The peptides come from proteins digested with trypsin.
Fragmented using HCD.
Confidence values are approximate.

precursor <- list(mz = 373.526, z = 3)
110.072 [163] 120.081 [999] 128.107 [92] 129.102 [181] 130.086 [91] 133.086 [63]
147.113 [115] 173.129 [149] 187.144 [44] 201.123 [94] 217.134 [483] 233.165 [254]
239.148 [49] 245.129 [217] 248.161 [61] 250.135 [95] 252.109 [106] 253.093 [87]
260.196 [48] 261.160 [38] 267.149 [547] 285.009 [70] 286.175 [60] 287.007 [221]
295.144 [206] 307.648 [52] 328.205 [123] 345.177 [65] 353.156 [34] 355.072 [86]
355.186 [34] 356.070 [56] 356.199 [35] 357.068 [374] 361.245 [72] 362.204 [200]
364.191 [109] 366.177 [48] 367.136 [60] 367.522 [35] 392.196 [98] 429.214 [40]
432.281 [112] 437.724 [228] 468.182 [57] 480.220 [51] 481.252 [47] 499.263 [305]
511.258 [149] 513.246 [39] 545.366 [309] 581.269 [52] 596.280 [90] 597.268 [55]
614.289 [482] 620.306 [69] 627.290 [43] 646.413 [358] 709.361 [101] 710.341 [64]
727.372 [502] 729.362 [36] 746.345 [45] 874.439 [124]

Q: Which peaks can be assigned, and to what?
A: y1 147.113; y2 248.161; y3 362.204; y4 499.263; y4^2 250.135; y5 614.289; y5^2 307.648; y6 727.372; y6^2 364.191; y7 874.439; y7^2 437.724; y8^2 511.258; b2 245.129; b3 392.196; b5 620.306; y1-H2O 129.102; y1-NH3 130.086; y3-NH3 345.177; y4-H2O 481.252; y5-H2O 596.280; y5-NH3 597.268; y6-H2O 709.361; y6-NH3 710.341; y6-H2O^2 355.186; y7-NH3^2 429.214; a2 217.134; p-H2O^3 367.522; internal-FI-CO 233.165; internal-HN 252.109; internal-DH 253.093; internal-FI 261.160; internal-FF-CO 267.149; internal-FF 295.144; internal-HNT 353.156; internal-IDH 366.177; internal-DHN 367.136; internal-DHNT 468.182; internal-IDHN 480.220; internal-FIDH 513.246; immonium H 110.072; immonium F 120.081

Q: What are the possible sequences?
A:
* PFFIDHNTK: secure

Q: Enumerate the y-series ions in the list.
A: y1, y2, y3, y4, y5, y6, y7 and y8.